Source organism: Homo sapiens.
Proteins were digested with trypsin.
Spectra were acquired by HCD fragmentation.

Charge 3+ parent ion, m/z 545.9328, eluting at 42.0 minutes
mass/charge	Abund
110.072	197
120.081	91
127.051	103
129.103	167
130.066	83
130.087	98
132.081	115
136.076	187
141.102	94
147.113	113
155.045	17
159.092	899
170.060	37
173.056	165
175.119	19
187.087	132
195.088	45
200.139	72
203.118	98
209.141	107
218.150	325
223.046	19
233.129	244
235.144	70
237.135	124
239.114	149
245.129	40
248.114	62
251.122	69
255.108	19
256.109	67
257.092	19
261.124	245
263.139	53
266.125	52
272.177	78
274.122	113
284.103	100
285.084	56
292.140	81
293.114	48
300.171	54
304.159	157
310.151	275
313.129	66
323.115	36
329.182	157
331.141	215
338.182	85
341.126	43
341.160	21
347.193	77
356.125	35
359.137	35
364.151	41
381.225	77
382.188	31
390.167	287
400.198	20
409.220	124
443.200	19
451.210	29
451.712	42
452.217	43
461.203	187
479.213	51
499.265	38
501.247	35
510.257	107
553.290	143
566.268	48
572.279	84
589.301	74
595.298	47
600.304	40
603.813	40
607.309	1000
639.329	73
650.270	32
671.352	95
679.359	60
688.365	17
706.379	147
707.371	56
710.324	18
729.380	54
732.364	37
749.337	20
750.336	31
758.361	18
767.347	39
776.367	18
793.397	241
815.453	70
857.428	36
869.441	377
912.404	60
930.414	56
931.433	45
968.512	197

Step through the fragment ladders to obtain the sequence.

Precursor neutral mass is 1634.777 Da (m/z 545.9328, charge state 3+).

From a start of water plus a proton (19.018), the y ions read from the C-terminal end:
y1 147.113: +128.095 = K
y2 218.150: +71.037 = A
y3 347.193: +129.043 = E
y4 510.257: +163.064 = Y
y5 607.309: +97.052 = P
y6 706.379: +99.070 = V
y7 869.441: +163.062 = Y
y8 968.512: +99.071 = V
What is left from the last y ion to MH+: 667.27 = an unassigned stretch

From a start of one proton (1.007), the b ions read from the N-terminal end:
b2 173.056: +172.049 = maybe D + G; order not shown
b3 359.137: +186.081 = W
b ion 767.347: +408.210 = an unassigned stretch
b ion 930.414: +163.067 = Y

Across the two ladders, b 359.137 to the complement of y 968.512: 309.14 = an unassigned stretch

Reading, N- to C-terminus: <gap 172.049>W<gap 309.14>VYVPYEAK (unresolved stretches are given as masses).

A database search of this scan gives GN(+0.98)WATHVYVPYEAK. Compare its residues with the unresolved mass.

- GN(+0.98): calculated 172.048, observed 172.049
- ATH: calculated 309.144, observed 309.14
The whole peptide comes to 1634.773 Da, against 1634.777 measured.

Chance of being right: 99%
Labelled peaks: 147.11: y1, 218.15: y2, 347.19: y3, 510.26: y4, 607.31: y5, 304.16: y5++, 706.38: y6, 869.44: y7, 968.51: y8, 553.29: y9++, 603.81: y10++, 639.33: y11++, 173.06: b2, 359.14: b3, 767.35: b7, 930.41: b8, 129.10: y1-H2O, 130.09: y1-NH3, 200.14: y2-H2O, 329.18: y3-H2O, 589.30: y5-H2O, 688.37: y6-H2O, 595.30: y10-NH3++, 155.05: b2-H2O, 341.13: b3-H2O, 650.27: b6-H2O, 749.34: b7-H2O, 912.40: b8-H2O, 331.14: a3, 209.14: HV-CO internal, 233.13: PY-CO internal, 235.14: VY-CO internal, 237.14: HV internal, 239.11: TH internal, 261.12: PY internal, 263.14: VY internal, 292.14: ATH-H2O internal, 293.11: YE internal, 310.15: ATH internal, 338.18: THV internal, 364.15: YEA internal, 390.17: PYE internal, 400.20: HVY internal, 409.22: ATHV internal, 461.20: PYEA internal, 499.27: HVYV internal, 501.25: THVY internal, 110.07: imm H, 136.08: imm Y, 159.09: imm W